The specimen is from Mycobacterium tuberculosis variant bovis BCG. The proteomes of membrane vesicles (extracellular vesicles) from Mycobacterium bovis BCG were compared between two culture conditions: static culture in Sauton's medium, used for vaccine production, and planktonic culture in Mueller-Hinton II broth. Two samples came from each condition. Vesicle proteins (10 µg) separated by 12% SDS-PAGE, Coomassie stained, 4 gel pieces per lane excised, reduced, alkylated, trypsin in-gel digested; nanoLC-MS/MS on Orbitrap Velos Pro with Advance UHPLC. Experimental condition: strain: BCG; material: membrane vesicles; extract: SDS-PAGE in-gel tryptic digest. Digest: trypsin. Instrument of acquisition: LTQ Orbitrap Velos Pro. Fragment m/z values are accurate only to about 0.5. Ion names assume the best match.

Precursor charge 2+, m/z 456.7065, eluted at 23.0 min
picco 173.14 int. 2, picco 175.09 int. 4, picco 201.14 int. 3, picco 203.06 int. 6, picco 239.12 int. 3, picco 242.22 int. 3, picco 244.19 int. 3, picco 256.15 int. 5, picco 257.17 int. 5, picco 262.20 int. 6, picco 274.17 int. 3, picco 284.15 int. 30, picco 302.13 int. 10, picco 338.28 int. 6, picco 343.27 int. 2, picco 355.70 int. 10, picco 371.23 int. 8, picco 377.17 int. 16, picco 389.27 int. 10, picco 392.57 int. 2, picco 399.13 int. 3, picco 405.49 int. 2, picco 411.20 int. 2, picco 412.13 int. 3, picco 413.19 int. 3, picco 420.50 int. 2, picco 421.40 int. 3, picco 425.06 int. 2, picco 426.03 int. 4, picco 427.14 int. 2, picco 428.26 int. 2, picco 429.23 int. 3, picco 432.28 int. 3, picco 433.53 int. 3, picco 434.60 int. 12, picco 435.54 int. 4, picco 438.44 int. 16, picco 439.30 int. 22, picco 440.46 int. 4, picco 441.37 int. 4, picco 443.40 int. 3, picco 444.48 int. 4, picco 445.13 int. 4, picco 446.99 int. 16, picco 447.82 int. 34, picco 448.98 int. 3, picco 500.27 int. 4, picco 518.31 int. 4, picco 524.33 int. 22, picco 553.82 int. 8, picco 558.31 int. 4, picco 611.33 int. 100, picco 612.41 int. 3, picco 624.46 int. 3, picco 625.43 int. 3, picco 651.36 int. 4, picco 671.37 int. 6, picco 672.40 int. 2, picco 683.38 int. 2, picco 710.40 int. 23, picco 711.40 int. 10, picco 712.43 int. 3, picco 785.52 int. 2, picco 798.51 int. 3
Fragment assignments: 262.20 y(2) +SR, 377.17 y(3) +D, 524.33 y(4) +F, 611.33 y(5) +S, 710.40 y(6) +V, 355.70 y(6)++, 203.06 b(2) +DS, 302.13 b(3) +V, 389.27 b(4) +S, 651.36 b(6) +FD, 244.19 y(2)-H2O, 284.15 b(3)-H2O, 371.23 b(4)-H2O, 518.31 b(5)-H2O, 274.17 a(3), 447.82 precursor-H2O++, 612.41 y(5) iso1, 711.40 y(6) iso1
Proposed peptide: DSVSFDSR 0.99
Mods: none; Chemical formula: C37H57N11O16; Explained intensity: 60%; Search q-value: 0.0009; Protein: Glutamine synthetase (glnA1, P9WN39); Residues: 140-147; Taxon: Mycobacterium tuberculosis; Measured neutral mass: 911.398 Da; Peptide ends: one end was not made by the enzyme